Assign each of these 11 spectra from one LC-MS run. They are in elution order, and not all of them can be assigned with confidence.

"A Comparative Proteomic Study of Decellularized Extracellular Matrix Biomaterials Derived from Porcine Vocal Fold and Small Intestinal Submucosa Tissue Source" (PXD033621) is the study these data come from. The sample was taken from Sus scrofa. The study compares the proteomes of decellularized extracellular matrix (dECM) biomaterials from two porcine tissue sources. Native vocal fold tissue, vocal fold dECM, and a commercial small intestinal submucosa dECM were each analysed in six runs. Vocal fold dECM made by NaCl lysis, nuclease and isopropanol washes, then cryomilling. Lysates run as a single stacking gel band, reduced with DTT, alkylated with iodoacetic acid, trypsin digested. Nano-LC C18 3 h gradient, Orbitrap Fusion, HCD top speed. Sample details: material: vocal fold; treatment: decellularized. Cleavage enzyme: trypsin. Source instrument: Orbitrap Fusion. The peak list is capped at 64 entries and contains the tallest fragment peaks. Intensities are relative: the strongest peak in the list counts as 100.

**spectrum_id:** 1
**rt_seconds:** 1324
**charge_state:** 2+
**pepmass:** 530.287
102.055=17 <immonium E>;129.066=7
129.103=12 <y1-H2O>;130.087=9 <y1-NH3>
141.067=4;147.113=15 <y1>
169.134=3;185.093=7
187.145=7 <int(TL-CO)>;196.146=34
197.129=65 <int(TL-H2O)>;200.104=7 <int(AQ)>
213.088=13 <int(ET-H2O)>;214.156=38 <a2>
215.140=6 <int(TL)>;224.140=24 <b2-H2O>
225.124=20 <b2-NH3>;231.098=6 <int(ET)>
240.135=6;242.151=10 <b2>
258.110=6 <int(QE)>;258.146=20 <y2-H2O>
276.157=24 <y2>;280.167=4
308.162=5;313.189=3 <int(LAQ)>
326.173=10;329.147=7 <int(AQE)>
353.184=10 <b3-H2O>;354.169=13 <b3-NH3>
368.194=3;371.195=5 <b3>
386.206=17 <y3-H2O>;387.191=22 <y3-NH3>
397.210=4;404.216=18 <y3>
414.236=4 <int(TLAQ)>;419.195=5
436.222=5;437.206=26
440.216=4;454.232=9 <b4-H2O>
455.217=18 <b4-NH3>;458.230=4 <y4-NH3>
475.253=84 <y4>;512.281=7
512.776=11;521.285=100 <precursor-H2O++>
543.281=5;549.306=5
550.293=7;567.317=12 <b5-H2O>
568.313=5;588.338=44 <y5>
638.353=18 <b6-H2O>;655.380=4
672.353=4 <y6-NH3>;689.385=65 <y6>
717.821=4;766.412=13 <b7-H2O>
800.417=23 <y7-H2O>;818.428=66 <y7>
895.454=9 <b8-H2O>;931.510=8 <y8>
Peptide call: QLETLAQEK
Confidence: almost certain

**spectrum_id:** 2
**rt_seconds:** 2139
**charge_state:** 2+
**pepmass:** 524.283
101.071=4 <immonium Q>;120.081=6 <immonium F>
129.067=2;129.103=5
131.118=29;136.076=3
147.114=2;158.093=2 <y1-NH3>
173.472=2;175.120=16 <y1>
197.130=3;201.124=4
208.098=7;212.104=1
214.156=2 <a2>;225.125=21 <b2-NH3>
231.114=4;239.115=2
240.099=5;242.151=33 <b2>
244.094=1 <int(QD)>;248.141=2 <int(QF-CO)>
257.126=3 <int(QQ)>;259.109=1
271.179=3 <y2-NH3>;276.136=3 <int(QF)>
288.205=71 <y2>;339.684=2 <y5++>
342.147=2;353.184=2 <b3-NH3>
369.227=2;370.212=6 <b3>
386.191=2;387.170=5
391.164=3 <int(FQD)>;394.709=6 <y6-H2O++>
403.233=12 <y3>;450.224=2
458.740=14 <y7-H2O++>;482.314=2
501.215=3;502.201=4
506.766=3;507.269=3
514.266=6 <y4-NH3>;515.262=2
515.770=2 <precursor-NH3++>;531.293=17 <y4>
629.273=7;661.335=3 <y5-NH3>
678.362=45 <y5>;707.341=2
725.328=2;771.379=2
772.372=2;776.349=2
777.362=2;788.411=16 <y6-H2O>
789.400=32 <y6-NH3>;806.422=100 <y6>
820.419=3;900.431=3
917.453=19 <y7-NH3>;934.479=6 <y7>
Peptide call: LQQFQDLR
Confidence: almost certain

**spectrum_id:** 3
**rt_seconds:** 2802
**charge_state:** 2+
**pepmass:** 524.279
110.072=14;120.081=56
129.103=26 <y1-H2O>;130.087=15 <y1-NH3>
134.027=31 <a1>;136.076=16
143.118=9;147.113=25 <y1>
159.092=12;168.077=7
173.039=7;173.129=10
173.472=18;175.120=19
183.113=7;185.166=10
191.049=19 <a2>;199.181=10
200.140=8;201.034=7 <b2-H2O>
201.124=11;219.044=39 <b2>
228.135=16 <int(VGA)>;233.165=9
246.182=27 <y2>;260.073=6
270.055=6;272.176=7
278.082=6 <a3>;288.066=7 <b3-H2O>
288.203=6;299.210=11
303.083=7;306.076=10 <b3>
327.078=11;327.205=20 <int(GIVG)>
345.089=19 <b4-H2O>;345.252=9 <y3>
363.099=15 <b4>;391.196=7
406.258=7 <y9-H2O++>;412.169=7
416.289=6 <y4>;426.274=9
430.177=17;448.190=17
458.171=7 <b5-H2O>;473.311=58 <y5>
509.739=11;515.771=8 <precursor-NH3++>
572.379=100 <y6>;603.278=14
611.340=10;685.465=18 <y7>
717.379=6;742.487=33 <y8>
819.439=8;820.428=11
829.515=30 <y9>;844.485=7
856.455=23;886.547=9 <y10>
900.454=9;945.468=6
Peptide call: C[Carboxymethyl]GSGIVGAVVK
Confidence: almost certain

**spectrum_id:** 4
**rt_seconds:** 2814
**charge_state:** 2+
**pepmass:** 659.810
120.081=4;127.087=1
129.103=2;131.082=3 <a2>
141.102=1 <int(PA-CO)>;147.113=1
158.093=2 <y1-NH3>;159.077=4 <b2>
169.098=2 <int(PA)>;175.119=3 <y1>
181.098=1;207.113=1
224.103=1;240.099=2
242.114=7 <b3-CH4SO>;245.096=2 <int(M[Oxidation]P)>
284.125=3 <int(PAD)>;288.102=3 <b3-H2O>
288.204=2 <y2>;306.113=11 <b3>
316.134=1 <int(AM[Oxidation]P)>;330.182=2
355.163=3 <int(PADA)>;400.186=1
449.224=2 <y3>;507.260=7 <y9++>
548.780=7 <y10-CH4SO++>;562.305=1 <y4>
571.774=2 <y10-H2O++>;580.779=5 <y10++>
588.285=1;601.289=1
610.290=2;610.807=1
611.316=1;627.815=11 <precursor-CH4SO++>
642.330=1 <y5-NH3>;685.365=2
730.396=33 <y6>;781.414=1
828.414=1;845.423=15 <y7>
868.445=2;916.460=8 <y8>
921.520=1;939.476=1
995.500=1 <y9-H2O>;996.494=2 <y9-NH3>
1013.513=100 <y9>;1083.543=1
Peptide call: SAM[Oxidation]PADAPLC[Carboxymethyl]LR
Confidence: almost certain

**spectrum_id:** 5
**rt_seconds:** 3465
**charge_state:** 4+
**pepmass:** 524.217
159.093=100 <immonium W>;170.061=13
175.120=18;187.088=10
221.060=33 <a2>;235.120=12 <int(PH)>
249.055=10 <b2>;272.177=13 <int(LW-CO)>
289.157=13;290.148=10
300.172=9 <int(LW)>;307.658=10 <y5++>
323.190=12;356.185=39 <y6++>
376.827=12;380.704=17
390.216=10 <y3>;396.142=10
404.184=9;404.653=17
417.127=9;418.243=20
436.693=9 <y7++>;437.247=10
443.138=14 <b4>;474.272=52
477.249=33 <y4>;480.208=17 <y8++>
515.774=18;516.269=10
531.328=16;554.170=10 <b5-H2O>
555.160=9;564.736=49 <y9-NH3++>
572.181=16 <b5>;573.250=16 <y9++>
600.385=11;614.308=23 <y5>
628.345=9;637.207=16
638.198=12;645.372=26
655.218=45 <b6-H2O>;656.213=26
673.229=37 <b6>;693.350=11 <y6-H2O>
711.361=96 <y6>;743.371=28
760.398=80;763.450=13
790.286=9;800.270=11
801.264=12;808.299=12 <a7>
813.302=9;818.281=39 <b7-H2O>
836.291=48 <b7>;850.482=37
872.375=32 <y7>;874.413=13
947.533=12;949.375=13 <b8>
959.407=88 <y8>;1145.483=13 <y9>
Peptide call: C[Carboxymethyl]SGHETYLWSC[Carboxymethyl]PHSGWK
Confidence: almost certain
Probably co-isolated: VPSYQALLR (2+), giving y1 175.120, y5 600.385, y6 763.450, y7 850.482, y8 947.533

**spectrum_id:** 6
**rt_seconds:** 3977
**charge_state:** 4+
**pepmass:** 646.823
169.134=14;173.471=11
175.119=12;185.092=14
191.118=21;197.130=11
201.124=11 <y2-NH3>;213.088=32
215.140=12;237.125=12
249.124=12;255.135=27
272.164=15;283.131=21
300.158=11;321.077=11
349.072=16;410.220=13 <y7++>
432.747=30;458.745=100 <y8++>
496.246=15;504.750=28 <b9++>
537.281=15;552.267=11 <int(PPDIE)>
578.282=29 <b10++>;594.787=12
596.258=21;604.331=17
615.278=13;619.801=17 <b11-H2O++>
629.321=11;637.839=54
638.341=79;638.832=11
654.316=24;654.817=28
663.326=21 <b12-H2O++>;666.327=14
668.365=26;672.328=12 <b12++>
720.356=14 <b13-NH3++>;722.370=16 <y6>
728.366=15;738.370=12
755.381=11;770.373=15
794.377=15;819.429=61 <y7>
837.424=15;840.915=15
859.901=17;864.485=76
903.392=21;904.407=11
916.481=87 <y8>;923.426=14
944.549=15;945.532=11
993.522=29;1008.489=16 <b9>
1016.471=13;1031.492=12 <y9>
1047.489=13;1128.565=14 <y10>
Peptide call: KGHAEQQTQFTSLPDPPDIEFAK
Confidence: highly likely

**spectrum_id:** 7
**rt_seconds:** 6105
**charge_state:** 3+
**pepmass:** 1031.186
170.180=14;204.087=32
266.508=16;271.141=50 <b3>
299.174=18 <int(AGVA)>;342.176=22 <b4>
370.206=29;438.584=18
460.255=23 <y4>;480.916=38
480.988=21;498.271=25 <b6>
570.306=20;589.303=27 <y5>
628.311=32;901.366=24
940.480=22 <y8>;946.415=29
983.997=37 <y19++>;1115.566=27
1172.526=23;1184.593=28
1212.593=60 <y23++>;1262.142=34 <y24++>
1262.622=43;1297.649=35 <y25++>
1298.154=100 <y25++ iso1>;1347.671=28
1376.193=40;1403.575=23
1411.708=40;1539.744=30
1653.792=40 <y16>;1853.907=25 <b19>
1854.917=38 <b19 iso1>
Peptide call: AAQAGVAVGDWVLSIDGENAGGLTHIEAQNK
Confidence: highly likely

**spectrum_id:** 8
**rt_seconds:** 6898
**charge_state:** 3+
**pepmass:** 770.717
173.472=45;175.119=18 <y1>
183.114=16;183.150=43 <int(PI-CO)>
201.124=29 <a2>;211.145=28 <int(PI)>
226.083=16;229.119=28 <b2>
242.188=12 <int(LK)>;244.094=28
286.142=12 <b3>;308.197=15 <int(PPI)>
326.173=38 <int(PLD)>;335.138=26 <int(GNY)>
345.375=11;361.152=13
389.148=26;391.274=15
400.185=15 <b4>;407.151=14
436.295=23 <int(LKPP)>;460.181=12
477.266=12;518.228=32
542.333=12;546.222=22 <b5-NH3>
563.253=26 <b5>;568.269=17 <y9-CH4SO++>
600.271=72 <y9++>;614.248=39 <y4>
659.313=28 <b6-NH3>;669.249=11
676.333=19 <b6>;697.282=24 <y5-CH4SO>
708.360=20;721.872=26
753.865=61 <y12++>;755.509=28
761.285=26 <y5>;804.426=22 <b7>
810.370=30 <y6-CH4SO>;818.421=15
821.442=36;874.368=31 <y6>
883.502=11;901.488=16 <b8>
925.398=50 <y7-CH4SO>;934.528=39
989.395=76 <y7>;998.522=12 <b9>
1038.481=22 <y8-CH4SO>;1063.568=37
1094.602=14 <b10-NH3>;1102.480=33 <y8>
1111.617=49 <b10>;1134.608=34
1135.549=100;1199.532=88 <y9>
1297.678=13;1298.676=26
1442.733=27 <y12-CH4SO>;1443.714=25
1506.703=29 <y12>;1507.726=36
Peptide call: LDGNYLKPPIPLDLM[Oxidation]MC[Carboxymethyl]FR
Confidence: almost certain
Probably co-isolated: ENYAELLDDAFLK (2+), giving b2 244.094, y6 708.360, y7 821.442, y8 934.528, y9 1063.568, y10 1134.608, y11 1297.678

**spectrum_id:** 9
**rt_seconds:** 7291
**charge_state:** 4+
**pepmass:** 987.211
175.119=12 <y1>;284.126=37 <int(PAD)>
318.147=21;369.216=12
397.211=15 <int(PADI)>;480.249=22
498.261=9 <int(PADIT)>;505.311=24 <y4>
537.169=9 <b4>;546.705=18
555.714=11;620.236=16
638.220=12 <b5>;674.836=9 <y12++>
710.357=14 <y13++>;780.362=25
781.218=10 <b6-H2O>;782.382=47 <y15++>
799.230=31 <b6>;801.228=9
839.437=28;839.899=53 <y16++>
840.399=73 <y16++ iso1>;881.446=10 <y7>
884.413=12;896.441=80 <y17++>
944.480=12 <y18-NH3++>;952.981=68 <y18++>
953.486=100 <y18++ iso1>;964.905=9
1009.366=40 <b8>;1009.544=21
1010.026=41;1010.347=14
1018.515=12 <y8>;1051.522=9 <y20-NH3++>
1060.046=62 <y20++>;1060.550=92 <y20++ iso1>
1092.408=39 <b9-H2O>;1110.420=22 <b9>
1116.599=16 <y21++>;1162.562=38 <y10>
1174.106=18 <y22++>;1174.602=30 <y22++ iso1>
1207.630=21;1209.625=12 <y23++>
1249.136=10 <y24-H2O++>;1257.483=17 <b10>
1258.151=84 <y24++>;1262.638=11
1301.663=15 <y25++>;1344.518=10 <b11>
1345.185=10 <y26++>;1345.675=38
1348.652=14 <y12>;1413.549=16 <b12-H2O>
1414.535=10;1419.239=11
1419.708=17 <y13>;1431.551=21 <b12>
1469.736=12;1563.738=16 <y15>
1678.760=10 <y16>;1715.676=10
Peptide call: C[Carboxymethyl]PDYTC[Carboxymethyl]PITFSSPADITILLDGSASVGSHNFDTTKR
Confidence: highly likely
Lower-ranked matches: PC[Carboxymethyl]DYTC[Carboxymethyl]PITFSSPADITILLDGSASVGSHNFDTTKR, less likely

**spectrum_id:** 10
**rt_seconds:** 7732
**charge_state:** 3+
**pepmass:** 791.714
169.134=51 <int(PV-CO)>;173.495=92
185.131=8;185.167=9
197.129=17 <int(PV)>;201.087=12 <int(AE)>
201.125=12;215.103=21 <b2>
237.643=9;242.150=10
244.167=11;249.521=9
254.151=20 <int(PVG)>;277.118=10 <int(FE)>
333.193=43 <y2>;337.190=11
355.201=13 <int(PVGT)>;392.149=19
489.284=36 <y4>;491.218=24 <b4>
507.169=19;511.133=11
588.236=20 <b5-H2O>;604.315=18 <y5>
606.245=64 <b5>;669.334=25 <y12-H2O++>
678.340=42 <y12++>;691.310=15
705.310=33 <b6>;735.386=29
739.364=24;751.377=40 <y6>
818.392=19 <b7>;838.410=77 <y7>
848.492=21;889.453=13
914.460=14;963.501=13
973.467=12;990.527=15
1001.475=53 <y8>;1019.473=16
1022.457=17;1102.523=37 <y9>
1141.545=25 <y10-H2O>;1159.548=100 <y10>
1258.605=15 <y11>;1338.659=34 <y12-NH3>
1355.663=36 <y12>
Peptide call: VDFEDVIAEPVGTYSFDGVWK
Confidence: almost certain

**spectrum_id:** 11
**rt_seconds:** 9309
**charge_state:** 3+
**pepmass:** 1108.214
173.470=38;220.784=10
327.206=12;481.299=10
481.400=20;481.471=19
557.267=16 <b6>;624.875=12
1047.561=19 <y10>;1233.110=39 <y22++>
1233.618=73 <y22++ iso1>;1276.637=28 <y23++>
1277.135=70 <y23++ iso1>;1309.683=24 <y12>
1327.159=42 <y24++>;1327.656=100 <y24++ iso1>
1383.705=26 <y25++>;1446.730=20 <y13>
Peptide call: DSSGPILTSPQTYMDGLLHYVSVISDNSGLR
Confidence: about even